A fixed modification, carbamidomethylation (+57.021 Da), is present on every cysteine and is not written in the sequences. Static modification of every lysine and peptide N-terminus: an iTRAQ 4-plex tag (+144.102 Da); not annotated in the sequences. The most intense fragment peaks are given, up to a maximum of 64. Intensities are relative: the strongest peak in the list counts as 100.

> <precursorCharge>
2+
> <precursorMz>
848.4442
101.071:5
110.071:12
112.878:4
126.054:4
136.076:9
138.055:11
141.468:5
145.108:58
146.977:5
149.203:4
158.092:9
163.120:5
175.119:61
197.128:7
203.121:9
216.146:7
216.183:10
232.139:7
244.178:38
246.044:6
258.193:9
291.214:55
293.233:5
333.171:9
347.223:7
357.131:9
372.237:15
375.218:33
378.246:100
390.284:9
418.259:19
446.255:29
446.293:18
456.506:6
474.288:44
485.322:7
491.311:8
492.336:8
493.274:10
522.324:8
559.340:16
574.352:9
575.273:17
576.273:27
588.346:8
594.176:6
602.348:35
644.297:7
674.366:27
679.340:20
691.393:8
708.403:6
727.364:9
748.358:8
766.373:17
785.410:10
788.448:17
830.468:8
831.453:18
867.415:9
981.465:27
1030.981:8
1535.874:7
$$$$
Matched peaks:
mz,ion
291.214,y1 +K
378.246,y2 +S
493.274,y3 +D
679.340,y5 +GE
766.373,y6 +S
867.415,y7 +T
981.465,y8 +N
244.178,b1 +V
375.218,b2 +M
474.288,b3 +V
602.348,b4 +Q
748.358,y6-H2O
216.183,a1
347.223,a2
446.293,a3
574.352,a4
101.071,Q immonium
145.108,intact tag
Peptide candidates:
1. VMVQINTSGEDSK | 99%
Molecular formula: C65[13C]6H122N18[15N]2O25S | Calculated monoisotopic mass: 1694.8753 Da | Mass error: -0.8 ppm | Explained intensity: 50% | Backbone bonds with an ion: 11 of 12 | Source protein: Pyridoxal phosphate homeostasis protein (Plpbp, Q9Z2Y8) | Residues: 141-153 | Organism: Mus musculus | Residues the ladder does not order: G9-E10

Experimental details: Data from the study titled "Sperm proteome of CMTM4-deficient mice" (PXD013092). In terms of species, the sample is from Mus musculus. Sample conditions: material: sperm; itraq mix: Cmtm4 knockout and wild type. Cleaved with trypsin. Acquired on Q Exactive.